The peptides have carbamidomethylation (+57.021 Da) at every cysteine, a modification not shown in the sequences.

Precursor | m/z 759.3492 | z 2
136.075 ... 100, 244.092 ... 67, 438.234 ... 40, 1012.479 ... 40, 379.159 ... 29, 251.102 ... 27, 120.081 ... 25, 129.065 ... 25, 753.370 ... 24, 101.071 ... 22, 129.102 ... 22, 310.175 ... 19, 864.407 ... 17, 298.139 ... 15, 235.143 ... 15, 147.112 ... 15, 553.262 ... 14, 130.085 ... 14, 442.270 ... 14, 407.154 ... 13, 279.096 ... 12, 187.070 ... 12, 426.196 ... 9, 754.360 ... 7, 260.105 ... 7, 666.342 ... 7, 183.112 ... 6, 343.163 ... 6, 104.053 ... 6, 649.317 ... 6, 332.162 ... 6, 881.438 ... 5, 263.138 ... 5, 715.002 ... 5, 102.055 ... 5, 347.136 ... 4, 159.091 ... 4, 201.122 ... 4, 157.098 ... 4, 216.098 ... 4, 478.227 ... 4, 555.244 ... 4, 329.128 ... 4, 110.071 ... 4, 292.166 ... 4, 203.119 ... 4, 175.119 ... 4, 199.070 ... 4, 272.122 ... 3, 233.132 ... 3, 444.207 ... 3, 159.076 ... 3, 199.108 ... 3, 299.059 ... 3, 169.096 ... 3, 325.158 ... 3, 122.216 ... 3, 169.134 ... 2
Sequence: GADYVMQSLDGAYK [0.99]
Theoretical neutral mass: 1516.6868 Da
Precursor mass error: -1.9 ppm
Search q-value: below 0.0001
Measured neutral mass: 1516.684 Da
Residues whose order the peaks leave open: G1-A2, G11-A12
Matched peaks:
101.071 → a2
104.053 → M immonium
129.065 → b2
129.102 → y1-H2O
130.085 → y1-NH3
136.075 → Y immonium
147.112 → y1
159.076 → int(AD-CO)
183.112 → int(SL-H2O)
187.070 → int(AD)
201.122 → int(SL)
216.098 → a3
235.143 → int(YV-CO)
244.092 → b3
251.102 → int(DY-CO)
260.105 → int(MQ)
263.138 → int(YV)
279.096 → int(DY)
292.166 → y2-H2O
310.175 → y2
329.128 → int(MQS-H2O)
347.136 → int(MQS)
379.159 → a4
407.154 → b4
438.234 → y4
444.207 → int(QSLD)
553.262 → y5
649.317 → y6-NH3
666.342 → y6
753.370 → y7
864.407 → y8-NH3
881.438 → y8
1012.479 → y9

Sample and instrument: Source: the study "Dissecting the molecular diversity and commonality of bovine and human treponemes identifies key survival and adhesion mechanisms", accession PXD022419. Recorded for this sample: material: cell pellet. Protein digestion was performed with trypsin. What were the spectra measured on? Q Exactive.